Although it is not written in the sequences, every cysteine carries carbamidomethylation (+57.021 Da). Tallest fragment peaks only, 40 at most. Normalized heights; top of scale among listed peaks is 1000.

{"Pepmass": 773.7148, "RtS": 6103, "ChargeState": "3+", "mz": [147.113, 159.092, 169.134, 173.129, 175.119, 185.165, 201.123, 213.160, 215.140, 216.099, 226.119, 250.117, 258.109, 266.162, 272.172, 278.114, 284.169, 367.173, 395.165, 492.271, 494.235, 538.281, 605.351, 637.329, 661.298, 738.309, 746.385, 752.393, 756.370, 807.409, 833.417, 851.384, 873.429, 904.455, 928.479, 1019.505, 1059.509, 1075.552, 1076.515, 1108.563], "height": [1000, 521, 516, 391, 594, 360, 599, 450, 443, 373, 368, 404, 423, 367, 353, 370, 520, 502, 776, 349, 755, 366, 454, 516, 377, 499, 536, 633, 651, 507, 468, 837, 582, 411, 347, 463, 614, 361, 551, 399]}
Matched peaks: -
Ranked matches: unassigned
Precursor neutral mass: 2318.123 Da

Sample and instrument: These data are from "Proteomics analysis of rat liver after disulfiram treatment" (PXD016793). Organism(s): Rattus norvegicus. The sample was digested using trypsin. Mass spectrometer Q Exactive, fragmentation HCD.